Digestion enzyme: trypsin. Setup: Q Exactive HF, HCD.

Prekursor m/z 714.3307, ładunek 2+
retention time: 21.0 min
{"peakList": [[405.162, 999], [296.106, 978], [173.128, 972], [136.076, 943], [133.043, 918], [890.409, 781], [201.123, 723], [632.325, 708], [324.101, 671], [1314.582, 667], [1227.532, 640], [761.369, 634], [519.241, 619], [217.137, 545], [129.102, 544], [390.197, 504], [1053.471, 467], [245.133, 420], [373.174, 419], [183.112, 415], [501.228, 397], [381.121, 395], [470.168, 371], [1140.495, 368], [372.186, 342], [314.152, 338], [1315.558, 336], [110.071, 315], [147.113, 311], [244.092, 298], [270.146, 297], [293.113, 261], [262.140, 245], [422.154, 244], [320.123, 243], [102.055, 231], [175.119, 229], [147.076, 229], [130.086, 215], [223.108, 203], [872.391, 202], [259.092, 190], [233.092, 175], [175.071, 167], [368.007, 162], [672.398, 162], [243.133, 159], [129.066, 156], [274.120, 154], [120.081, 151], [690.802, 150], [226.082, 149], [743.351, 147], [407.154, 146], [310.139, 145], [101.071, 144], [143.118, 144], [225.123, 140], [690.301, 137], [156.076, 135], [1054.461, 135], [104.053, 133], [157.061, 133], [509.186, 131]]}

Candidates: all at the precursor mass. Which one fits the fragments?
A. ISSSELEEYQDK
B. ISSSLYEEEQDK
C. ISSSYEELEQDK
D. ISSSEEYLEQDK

Option C. Totals of matched b and y ions: 8 for A, 9 for B, 12 for C and 10 for D.

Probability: 99%
Ions assigned: {"173.128": "a2", "136.076": "imm. Y", "890.409": "y7", "201.123": "b2", "632.325": "y5", "1314.582": "y11", "1227.532": "y10", "761.369": "y6", "519.241": "y4", "129.102": "y1-H2O", "390.197": "y3", "1053.471": "y8", "373.174": "y3-NH3", "183.112": "b2-H2O", "501.228": "y4-H2O", "1140.495": "y9", "372.186": "y3-H2O", "147.113": "y1", "244.092": "int. QD", "270.146": "b3-H2O", "293.113": "int. YE", "262.140": "y2", "422.154": "int. YEE", "102.055": "imm. E", "147.076": "int. SS-CO", "130.086": "y1-NH3", "872.391": "y7-H2O", "259.092": "int. EE", "175.071": "int. SS", "243.133": "int. EL", "743.351": "y6-H2O", "101.071": "imm. Q", "225.123": "int. EL-H2O", "157.061": "int. SS-H2O", "509.186": "int. SYEE"}